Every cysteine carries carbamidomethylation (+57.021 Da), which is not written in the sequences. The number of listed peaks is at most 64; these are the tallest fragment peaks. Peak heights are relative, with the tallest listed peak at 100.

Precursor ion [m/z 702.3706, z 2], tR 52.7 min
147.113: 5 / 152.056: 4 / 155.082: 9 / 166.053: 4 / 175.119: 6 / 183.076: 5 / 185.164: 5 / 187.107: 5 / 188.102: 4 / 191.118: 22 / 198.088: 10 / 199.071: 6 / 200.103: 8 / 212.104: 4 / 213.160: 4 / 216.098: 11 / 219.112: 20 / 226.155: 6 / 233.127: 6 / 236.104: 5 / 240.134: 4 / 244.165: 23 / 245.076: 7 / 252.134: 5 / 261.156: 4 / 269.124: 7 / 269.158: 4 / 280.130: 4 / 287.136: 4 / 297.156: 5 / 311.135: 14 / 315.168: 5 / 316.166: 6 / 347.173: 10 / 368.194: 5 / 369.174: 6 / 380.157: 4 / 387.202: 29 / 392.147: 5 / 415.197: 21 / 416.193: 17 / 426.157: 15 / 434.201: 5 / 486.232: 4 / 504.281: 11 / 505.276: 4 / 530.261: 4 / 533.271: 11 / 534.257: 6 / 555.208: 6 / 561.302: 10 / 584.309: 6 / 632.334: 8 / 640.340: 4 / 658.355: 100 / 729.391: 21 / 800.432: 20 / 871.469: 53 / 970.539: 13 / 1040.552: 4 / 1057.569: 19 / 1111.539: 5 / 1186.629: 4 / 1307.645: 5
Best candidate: FAQSVAAAPGPYPK
Certainty: 99%
PTMs: none
Chemical formula: C66H98N16O18
Theoretical neutral mass: 1402.7245 Da
Error: +1.5 ppm
Backbone bonds with an ion: 11 of 13
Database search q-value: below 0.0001
Source protein: Fused 3-hydroxybutyryl-CoA epimerase and delta(3)-cis-delta(2)-trans-enoyl-CoA isomerase and enoyl-CoA hydratase 3-hydroxyacyl-CoA dehydrogenase (fadB, Q1LM92)
Species: Cupriavidus metallidurans
Stretches of unproven order: F1-A2, P11-Y12
Ions assigned: {"y1": 147.113, "y2": 244.165, "y4": 504.281, "y5": 561.302, "y6": 658.355, "y7": 729.391, "y8": 800.432, "y9": 871.469, "y10": 970.539, "y11": 1057.569, "b2": 219.112, "b3": 347.173, "b4": 434.201, "b5": 533.271, "y2-H2O": 226.155, "y11-NH3": 1040.552, "y12-H2O^2": 584.309, "b4-H2O": 416.193, "a2": 191.118, "a5": 505.276, "internal-PG": 155.082, "internal-SV": 187.107, "internal-QS-CO": 188.102, "internal-QS-H2O": 198.088, "internal-AQ": 200.103, "internal-QS": 216.098, "internal-AAP": 240.134, "internal-PGP": 252.134, "internal-AQS-H2O": 269.124, "internal-AQS": 287.136, "internal-AAPG": 297.156, "internal-QSV": 315.168, "internal-PGPY": 415.197}

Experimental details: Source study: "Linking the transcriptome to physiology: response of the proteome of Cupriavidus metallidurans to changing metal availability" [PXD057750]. The sample comes from Cupriavidus metallidurans CH34. Proteins were digested with trypsin. The instrument was Orbitrap Exploris 480, and the fragmentation method was HCD.